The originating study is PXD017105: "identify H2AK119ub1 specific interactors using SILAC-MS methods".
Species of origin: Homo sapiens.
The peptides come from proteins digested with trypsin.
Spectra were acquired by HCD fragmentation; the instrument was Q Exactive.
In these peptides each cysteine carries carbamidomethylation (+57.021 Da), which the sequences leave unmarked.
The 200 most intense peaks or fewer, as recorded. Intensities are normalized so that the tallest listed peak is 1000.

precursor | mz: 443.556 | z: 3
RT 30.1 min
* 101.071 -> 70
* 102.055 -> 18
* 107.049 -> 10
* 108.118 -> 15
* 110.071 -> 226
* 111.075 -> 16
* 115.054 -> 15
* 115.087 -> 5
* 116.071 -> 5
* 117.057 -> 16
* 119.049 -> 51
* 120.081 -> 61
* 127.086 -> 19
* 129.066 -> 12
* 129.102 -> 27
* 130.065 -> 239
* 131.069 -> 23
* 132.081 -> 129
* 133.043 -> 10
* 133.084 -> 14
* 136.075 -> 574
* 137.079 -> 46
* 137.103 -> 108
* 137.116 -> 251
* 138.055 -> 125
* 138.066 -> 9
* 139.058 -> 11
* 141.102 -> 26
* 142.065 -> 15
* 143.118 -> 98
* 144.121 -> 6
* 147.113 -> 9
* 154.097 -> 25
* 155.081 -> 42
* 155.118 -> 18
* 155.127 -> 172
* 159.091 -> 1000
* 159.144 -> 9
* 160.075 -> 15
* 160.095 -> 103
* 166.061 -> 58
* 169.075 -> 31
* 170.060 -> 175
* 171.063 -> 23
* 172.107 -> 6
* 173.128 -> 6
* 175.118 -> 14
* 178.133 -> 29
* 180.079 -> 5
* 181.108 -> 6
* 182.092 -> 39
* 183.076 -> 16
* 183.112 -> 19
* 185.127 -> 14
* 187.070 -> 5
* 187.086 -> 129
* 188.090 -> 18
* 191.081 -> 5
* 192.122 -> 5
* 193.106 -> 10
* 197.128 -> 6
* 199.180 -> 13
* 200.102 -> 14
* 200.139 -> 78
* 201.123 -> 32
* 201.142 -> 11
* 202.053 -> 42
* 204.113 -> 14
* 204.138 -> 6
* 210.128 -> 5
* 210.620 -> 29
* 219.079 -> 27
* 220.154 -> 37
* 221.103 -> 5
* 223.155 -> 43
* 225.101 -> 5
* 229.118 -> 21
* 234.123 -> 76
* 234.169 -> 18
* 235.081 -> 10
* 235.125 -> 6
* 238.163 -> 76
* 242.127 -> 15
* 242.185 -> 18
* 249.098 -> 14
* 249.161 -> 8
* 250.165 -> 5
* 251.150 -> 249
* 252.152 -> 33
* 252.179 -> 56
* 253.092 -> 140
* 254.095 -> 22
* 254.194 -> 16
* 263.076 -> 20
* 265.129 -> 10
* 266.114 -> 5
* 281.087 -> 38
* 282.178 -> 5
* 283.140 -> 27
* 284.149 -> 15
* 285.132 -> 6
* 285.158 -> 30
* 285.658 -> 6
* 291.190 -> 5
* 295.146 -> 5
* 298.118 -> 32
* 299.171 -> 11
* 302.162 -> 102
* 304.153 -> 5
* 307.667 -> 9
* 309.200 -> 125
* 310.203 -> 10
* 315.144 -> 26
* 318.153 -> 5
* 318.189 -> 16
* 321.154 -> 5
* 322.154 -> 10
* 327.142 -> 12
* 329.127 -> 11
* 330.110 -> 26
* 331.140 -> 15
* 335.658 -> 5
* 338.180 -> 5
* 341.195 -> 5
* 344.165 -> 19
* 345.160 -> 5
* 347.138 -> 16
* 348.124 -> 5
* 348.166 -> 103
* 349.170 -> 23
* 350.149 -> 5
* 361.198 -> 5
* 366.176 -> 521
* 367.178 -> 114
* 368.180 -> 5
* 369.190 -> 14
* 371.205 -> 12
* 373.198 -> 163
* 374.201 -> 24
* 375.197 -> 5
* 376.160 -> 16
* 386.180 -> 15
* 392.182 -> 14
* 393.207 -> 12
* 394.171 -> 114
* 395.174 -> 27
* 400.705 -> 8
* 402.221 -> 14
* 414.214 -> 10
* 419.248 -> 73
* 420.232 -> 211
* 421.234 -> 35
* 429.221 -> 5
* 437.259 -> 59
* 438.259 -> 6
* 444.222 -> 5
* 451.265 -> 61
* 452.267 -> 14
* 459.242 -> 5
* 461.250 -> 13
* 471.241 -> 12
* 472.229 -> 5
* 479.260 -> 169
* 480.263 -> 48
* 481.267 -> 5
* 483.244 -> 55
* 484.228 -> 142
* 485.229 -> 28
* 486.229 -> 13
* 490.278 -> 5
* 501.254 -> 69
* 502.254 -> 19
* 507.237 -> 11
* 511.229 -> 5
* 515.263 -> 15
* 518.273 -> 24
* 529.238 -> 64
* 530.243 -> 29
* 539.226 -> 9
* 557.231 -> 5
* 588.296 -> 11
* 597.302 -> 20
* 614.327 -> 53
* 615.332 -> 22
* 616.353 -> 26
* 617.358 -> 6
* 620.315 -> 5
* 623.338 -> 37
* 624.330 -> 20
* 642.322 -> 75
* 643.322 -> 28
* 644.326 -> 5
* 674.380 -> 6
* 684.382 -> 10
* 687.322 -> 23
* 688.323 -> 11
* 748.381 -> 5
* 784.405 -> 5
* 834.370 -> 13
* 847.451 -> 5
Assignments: 155.127 is y1 +K[+8.0142]; 302.162 is y2 +M[+15.9949]; 373.198 is y3 +A; 501.254 is y4 +Q; 251.150 is b2 +LH; 366.176 is b3 +D; 479.260 is b4 +L; 642.322 is b5 +Y; 137.116 is y1-H2O; 238.163 is y2-CH4SO; 284.149 is y2-H2O; 285.132 is y2-NH3; 309.200 is y3-CH4SO; 437.259 is y4-CH4SO; 483.244 is y4-H2O; 484.228 is y4-NH3; 623.338 is y5-CH4SO; 335.658 is y5-NH3++; 348.166 is b3-H2O; 461.250 is b4-H2O; 223.155 is a2; 338.180 is a3; 451.265 is a4; 614.327 is a5; 172.107 is int(QA-CO); 200.102 is int(QA); 201.123 is int(DL-CO); 219.079 is int(AM[+15.9949]); 229.118 is int(DL); 253.092 is int(HD); 315.144 is int(WQ); 322.154 is int(YW-CO); 347.138 is int(QAM[+15.9949]); 350.149 is int(YW); 386.180 is int(WQA); 392.182 is int(DLY); 529.238 is int(HDLY); 101.071 is imm(Q); 110.071 is imm(H); 136.075 is imm(Y); 159.091 is imm(W); 111.075 is imm(H) 13C; 137.079 is imm(Y) 13C; 160.095 is imm(W) 13C; 252.152 is b2 13C; 254.095 is int(HD) 13C; 310.203 is y3-CH4SO 13C; 349.170 is b3-H2O 13C; 367.178 is b3 13C; 368.180 is b3 13C2; 374.201 is y3 13C; 438.259 is y4-CH4SO 13C; 452.267 is a4 13C; 480.263 is b4 13C; 481.267 is b4 13C2; 485.229 is y4-NH3 13C; 486.229 is y4-NH3 13C2; 502.254 is y4 13C; 530.243 is int(HDLY) 13C; 615.332 is a5 13C; 643.322 is b5 13C; 644.326 is b5 13C2
Peptide: LHDLYWQAM[+15.9949]K[+8.0142]
Match confidence: 99%
Could also be: none
Modifications: oxidation on M9 and a heavy SILAC label on K10; Elemental formula: C55[13C]6H89N13[15N]2O16S; Monoisotopic mass: 1327.6474 Da; Matched intensity: 61%; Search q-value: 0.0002; Observed mass: 1327.646 Da; Order taken from the database: L1-H2